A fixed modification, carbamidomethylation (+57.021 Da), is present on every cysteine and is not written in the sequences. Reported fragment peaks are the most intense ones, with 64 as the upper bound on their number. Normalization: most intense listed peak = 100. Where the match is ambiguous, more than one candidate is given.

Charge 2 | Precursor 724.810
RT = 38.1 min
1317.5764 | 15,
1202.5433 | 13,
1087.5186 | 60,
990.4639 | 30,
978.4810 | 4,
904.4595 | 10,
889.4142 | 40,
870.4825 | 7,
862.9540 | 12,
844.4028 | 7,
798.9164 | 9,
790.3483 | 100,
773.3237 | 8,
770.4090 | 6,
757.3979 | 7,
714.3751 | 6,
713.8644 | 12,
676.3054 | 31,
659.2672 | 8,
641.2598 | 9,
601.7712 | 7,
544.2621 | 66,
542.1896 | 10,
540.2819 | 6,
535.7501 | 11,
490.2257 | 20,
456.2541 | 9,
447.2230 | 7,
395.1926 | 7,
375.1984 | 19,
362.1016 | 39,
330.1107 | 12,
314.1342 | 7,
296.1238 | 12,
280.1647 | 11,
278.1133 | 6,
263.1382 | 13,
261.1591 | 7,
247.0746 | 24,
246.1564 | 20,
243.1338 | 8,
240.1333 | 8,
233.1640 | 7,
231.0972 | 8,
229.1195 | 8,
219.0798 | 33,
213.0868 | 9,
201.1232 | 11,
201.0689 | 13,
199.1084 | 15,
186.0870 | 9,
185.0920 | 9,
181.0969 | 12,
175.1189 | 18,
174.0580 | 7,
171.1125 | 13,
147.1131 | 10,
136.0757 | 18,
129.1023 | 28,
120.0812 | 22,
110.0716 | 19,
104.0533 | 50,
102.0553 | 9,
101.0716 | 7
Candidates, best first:
#1 MDDPTVNWDEAR (99%)
Mods: none; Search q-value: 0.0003; From protein: Tr-type G domain-containing protein (PSYICH_LOCUS9726, A0A9P0D2Z0); Organism: Psylliodes chrysocephalus; Precursor neutral mass: 1447.605 Da; Stretches of unproven order: none
Matched peaks: 175.1189 is y1; 246.1564 is y2; 375.1984 is y3; 490.2257 is y4; 676.3054 is y5; 790.3483 is y6; 889.4142 is y7; 990.4639 is y8; 1087.5186 is y9; 544.2621 is y9++; 1202.5433 is y10; 601.7712 is y10++; 1317.5764 is y11; 247.0746 is b2; 362.1016 is b3; 659.2672 is b6; 535.7501 is y9-NH3++; 542.1896 is b5-H2O; 641.2598 is b6-H2O; 219.0798 is a2; 171.1125 is int. PT-CO; 181.0969 is int. PT-H2O; 185.0920 is int. DP-CO; 199.1084 is int. PT; 201.1232 is int. TV; 213.0868 is int. DP; 296.1238 is int. DPT-H2O; 314.1342 is int. DPT; 102.0553 is imm(E); 104.0533 is imm(M)

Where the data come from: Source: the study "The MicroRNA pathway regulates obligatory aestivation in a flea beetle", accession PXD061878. Sample species: Psylliodes chrysocephalus. Proteolytic enzyme: trypsin. MS2 spectra: HCD, acquired on Q Exactive.